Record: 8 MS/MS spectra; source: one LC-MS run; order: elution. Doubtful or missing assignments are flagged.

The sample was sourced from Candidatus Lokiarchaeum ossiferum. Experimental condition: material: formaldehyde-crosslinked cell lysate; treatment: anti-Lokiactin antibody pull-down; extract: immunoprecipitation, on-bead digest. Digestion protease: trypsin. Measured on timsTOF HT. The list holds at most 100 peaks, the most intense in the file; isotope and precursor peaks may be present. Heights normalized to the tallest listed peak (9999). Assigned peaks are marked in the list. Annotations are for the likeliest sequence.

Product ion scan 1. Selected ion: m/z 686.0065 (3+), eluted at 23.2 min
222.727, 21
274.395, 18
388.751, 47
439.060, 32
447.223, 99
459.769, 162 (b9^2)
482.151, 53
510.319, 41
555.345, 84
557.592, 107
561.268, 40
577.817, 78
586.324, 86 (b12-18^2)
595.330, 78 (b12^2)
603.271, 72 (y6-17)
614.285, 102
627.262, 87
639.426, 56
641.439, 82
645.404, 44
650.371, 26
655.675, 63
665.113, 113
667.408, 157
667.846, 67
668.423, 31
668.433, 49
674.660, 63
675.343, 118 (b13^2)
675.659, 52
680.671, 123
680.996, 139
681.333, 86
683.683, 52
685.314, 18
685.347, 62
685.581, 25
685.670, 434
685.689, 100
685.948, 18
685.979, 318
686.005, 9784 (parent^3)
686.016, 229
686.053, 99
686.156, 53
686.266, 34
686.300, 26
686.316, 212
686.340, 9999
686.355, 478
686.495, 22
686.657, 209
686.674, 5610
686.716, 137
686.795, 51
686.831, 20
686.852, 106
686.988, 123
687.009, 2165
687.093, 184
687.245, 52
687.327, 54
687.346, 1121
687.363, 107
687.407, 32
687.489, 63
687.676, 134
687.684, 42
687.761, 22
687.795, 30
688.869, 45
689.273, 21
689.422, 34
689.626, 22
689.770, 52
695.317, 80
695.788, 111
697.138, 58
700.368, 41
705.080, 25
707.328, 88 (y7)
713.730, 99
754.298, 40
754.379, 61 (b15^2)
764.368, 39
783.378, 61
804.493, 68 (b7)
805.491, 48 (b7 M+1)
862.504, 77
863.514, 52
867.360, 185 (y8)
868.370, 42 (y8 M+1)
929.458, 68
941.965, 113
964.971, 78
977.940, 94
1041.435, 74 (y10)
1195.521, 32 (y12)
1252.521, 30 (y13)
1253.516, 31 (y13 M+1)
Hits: {"RVLGQLHGGPSSC[Carbamidomethyl]SATGTN[Deamidated]R": "80%"}

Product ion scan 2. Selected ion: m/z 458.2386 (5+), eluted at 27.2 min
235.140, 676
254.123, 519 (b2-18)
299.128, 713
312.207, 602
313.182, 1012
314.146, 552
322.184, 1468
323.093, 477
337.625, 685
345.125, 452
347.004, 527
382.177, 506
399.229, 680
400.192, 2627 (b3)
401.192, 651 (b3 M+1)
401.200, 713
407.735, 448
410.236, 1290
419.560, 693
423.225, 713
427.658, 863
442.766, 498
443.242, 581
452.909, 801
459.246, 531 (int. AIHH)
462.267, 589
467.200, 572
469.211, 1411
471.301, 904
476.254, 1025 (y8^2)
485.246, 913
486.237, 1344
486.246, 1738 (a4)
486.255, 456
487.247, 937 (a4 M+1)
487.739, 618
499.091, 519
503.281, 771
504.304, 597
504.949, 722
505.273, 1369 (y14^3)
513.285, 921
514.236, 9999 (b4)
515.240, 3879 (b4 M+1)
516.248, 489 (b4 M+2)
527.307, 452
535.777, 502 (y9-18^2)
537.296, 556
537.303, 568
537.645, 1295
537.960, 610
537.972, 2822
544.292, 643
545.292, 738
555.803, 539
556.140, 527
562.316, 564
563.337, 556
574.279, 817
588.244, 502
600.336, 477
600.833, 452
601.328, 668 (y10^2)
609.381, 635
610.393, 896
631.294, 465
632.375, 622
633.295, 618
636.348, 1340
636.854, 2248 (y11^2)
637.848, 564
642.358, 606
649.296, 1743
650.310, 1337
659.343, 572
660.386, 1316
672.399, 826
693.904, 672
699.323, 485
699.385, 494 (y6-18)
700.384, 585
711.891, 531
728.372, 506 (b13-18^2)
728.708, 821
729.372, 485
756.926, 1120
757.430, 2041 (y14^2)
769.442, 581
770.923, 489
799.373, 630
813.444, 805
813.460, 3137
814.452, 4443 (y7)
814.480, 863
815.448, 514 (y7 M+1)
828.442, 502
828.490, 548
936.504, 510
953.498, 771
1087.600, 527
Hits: {"RDQNYPGAIAIHHPN[Deamidated]VAEKR": "45%"}

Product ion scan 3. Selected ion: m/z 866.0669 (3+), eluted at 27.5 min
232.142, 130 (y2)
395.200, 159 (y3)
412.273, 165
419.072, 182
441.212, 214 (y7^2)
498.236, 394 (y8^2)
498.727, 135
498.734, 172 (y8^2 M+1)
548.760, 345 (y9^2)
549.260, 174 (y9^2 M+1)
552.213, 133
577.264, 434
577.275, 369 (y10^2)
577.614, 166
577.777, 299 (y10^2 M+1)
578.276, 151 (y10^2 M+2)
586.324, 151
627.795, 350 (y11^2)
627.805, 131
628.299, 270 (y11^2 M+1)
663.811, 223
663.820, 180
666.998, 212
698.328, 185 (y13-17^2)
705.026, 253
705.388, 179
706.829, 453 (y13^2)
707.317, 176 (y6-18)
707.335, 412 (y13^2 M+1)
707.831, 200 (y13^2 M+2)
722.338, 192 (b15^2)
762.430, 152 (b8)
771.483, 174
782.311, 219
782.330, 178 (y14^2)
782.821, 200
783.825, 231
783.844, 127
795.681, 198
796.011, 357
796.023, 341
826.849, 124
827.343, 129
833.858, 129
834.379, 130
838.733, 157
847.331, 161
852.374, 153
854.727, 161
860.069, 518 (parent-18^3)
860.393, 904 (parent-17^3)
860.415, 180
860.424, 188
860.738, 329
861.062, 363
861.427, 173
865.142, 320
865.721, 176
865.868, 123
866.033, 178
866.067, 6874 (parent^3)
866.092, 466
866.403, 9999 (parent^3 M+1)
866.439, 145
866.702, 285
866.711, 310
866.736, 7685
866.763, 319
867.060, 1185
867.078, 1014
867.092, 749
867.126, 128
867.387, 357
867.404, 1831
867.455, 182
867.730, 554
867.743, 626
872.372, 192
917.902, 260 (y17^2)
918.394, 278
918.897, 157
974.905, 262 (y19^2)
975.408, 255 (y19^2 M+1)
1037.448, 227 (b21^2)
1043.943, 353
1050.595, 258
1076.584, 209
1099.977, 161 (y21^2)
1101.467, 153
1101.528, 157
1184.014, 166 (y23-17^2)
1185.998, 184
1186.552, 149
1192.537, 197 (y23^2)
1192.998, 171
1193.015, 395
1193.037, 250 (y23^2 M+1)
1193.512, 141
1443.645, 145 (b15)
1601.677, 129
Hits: {"VLGQLHGGPSSC[Trioxidation]SATGTNRSDQYGR": "90%"}
Taxon: Achromobacter lyticus

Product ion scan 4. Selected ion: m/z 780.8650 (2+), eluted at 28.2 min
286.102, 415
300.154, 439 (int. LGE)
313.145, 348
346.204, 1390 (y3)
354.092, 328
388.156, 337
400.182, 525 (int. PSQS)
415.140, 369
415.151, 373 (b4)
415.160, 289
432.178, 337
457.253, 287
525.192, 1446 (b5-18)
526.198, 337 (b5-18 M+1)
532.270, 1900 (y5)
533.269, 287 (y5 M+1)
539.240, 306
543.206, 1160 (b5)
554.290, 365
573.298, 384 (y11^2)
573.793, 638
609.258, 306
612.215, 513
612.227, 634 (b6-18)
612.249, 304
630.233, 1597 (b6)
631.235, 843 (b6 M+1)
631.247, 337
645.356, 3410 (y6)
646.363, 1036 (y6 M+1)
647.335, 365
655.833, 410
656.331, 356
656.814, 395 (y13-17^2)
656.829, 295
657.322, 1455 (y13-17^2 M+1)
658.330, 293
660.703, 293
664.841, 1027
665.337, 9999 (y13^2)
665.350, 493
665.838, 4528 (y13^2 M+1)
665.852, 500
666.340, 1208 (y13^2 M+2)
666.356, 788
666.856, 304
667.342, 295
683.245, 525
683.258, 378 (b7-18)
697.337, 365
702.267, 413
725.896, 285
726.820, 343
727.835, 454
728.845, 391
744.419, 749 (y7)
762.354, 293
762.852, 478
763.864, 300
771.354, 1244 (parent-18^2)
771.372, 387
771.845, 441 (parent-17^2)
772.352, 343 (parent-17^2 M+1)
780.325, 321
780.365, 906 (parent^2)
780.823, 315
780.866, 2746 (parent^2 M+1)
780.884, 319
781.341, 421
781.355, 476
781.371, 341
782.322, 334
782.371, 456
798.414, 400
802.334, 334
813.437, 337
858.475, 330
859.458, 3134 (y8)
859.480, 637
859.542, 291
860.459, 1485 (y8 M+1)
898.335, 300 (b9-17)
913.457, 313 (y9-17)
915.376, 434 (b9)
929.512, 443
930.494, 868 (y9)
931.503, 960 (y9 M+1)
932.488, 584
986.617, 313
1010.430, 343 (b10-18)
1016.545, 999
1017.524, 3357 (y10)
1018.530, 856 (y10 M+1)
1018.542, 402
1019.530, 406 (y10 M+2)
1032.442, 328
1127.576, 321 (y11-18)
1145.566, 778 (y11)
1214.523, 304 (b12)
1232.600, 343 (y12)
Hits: {"DDPSQSAN[Deamidated]VLGEAQK isolated at M+1": "90%"}
Taxon: Staphylococcus aureus

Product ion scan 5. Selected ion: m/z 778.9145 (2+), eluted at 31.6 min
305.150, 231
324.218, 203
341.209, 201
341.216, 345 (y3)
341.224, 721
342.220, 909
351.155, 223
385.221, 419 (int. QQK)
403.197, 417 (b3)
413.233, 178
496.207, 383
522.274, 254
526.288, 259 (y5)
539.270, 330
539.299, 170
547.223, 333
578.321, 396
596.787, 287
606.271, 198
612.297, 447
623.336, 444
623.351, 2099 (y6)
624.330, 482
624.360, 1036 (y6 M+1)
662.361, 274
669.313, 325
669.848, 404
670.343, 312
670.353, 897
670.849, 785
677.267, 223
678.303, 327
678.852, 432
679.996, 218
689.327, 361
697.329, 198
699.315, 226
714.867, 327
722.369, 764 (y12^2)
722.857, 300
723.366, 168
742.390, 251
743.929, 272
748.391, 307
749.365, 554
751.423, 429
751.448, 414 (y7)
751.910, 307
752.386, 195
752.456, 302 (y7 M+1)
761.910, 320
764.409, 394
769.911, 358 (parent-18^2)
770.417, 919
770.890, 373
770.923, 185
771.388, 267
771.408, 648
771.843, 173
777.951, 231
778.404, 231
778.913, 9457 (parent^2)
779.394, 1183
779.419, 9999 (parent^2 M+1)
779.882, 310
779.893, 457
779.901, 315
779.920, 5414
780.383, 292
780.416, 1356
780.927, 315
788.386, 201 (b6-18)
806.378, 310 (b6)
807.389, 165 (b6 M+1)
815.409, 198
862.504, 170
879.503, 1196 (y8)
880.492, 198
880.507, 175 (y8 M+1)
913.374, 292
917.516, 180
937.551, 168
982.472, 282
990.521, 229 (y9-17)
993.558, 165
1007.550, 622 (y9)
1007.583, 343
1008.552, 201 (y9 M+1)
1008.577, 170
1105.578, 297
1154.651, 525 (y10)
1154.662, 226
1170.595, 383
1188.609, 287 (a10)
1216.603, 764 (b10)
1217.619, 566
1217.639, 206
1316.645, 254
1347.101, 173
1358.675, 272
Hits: {"LAW[Dioxidation]FQQKPGQPPK": "90%"}
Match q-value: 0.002

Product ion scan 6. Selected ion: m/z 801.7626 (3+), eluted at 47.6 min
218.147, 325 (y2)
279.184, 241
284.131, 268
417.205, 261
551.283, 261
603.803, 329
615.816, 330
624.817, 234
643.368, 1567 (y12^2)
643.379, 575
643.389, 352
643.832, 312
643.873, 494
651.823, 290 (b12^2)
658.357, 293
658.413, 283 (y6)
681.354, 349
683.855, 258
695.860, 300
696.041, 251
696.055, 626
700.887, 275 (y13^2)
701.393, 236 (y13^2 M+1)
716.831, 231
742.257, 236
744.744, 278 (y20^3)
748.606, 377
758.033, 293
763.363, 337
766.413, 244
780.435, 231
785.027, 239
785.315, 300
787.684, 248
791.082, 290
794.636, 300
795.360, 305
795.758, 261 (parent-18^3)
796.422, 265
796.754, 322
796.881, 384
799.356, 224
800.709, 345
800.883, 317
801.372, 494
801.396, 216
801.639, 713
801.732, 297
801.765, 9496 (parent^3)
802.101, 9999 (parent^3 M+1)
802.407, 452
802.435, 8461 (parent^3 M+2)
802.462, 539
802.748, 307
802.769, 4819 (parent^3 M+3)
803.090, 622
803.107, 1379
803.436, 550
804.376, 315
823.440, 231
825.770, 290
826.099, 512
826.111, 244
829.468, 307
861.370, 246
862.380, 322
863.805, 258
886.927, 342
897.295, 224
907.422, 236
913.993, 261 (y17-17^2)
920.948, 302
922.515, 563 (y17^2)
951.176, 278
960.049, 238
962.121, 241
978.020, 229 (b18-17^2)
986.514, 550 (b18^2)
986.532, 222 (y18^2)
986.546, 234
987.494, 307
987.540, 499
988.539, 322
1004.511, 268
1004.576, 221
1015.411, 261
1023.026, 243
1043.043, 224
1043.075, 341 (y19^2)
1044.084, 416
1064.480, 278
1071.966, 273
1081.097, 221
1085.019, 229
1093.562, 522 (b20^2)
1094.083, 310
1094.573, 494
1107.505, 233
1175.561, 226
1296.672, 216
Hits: {"NGFIQSLKDDPSVSKEILAE[Methyl]AK": "35%"}

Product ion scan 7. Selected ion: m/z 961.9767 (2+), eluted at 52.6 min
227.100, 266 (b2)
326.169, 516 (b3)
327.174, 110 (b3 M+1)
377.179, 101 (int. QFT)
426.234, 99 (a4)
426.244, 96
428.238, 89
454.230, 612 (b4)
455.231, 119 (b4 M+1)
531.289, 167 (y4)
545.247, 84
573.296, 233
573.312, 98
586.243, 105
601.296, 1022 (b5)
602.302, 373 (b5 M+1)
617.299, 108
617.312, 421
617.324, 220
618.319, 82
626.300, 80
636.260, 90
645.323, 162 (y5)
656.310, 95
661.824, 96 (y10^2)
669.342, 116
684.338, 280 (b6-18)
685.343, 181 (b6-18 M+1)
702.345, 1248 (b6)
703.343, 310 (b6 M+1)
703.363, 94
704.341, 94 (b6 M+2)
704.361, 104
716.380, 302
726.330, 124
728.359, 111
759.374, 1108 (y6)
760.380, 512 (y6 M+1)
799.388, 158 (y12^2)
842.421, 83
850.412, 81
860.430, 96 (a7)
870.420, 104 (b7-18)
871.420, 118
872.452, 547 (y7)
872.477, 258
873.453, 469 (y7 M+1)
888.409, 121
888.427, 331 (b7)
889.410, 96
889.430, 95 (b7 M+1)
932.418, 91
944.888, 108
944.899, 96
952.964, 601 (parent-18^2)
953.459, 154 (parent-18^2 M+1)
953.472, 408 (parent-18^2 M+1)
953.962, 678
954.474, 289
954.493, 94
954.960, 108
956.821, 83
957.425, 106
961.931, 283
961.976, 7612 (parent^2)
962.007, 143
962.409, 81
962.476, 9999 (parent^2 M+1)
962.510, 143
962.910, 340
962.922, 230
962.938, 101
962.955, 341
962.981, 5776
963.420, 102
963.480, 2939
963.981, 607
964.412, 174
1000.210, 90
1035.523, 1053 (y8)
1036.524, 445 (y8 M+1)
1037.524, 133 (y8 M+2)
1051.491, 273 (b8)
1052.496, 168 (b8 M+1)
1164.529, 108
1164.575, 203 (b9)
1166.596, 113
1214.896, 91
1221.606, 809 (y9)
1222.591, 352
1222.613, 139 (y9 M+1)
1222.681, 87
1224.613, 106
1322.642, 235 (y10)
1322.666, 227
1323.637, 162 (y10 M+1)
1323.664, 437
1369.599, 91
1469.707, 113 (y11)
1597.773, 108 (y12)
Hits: {"PEVQFTWYINNEQVR": "99%"}
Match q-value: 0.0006
Peptide ends: one end was not made by the enzyme

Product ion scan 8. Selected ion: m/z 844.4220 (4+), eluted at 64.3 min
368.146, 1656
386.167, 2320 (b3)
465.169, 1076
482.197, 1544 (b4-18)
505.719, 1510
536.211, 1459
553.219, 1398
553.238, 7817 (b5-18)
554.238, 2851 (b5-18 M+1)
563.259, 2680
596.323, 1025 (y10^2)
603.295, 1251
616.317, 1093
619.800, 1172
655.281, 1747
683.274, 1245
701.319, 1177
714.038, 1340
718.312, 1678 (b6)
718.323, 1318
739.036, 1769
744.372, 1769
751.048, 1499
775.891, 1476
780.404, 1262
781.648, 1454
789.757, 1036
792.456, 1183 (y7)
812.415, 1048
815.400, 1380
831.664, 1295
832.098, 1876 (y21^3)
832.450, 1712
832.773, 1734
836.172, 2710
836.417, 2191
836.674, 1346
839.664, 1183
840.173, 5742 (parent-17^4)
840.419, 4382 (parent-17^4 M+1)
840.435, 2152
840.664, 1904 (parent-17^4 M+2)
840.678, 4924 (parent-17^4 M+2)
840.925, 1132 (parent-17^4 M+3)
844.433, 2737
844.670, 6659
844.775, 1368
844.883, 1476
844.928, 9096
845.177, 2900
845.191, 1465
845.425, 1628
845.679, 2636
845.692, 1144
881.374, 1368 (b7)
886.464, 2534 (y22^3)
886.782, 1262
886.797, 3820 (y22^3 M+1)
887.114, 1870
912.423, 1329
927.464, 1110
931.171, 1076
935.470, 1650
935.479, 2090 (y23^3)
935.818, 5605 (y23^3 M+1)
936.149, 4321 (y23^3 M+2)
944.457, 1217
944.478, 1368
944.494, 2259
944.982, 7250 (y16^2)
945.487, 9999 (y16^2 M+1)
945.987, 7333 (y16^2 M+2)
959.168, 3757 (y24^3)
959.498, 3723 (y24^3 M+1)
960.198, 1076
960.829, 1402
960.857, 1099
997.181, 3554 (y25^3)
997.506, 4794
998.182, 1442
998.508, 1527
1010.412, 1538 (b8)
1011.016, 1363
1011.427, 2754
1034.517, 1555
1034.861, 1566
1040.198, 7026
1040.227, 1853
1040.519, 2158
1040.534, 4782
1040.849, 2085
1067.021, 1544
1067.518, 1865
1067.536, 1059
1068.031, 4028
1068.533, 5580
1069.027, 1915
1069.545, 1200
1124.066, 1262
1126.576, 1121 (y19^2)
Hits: {"EQQNAFYEILHLPN[Deamidated]LNEEQRN[Deamidated]GFIQSLK": "35%", "EQQNAFYEILHLPNLN[Deamidated]EEQRN[Deamidated]GFIQSLK": "30%", "EQQNAFYEILHLPNLNEEQ[Deamidated]RN[Deamidated]GFIQSLK": "5%"}
The site of the modification is ambiguous.